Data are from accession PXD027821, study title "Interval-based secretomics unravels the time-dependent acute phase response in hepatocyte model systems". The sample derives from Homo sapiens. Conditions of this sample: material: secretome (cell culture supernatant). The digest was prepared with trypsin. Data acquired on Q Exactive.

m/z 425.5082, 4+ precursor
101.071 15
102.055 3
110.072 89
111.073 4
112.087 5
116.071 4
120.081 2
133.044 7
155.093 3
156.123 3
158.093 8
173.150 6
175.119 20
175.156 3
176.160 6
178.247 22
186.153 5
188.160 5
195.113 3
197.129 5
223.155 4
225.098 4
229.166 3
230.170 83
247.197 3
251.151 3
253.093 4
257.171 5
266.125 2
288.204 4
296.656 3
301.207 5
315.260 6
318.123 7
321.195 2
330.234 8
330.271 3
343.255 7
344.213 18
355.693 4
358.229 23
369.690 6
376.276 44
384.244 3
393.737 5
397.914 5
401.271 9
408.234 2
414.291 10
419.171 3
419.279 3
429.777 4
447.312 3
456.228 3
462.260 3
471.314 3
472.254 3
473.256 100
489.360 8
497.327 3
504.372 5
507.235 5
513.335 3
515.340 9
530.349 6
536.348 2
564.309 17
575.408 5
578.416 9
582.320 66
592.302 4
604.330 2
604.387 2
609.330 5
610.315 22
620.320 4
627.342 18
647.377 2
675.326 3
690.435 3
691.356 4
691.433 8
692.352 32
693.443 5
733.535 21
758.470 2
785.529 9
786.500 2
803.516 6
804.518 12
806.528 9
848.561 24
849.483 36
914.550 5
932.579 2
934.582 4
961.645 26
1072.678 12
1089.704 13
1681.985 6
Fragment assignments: 376.28 y1 +K[+229.1629], 733.54 y2 +K[+229.1629], 848.56 y3 +D, 961.65 y4 +L, 1089.70 y5 +Q, 358.23 b1 +[+229.1629]-Q, 473.26 b2 +D, 610.32 b3 +H, 369.69 b4^2 +Q, 1072.68 y5-17, 536.35 y5-18^2, 456.23 b2-17, 592.30 b3-18, 296.66 b3-18^2, 330.23 a1, 582.32 a3, 225.10 int(DH-28), 253.09 int(DH), 266.13 int(HQ), 101.07 immonium Q, 110.07 immonium H, 230.17 intact tag
Candidate sequences:
1. [+229.1629]-QDHQLDK[+229.1629]K[+229.1629] [high]
Chemical formula: C66[13C]12H130N17[15N]3O21; Monoisotopic mass: 1698.0033 Da; Explained intensity: 54%; Backbone bonds with an ion: 7 of 7; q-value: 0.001; Protein match: Huntingtin-interacting protein 1-related protein (HIP1R, O75146); Species: Homo sapiens; Observed mass: 1698.004 Da; Stretches of unproven order: none